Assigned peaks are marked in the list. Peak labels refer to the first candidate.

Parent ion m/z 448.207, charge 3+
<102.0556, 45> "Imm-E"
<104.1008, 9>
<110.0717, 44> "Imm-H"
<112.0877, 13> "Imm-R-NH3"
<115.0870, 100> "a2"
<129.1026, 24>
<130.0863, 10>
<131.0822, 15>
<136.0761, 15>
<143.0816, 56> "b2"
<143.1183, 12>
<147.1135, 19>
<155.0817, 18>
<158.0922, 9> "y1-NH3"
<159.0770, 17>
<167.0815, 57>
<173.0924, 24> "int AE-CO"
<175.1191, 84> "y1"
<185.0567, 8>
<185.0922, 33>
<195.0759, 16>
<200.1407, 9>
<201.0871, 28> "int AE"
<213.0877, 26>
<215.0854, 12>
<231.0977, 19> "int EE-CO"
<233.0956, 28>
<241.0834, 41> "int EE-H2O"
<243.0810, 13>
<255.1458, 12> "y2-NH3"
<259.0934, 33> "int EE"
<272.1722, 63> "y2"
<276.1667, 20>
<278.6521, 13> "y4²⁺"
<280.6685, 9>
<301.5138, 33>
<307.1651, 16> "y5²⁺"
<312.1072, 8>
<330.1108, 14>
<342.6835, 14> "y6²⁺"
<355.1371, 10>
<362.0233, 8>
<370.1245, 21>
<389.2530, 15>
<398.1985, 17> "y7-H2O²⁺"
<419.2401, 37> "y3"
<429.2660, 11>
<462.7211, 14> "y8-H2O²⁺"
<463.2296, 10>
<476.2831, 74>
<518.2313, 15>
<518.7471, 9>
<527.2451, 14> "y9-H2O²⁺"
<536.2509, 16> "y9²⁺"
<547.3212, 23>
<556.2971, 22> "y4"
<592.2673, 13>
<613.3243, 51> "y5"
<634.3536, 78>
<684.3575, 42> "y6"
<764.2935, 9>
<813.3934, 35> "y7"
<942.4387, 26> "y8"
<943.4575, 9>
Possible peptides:
1) AAEEEEAGHFPR (high)
Modifications: none; Formula: C57H83N17O21; Share of listed intensity explained: 55%; Observed mass: 1341.599 Da

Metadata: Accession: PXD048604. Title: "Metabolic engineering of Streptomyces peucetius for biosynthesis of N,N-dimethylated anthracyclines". The sample is from Streptomyces peucetius subsp. caesius. Digestion enzyme: trypsin. Spectra were recorded on Q Exactive HF using HCD fragmentation.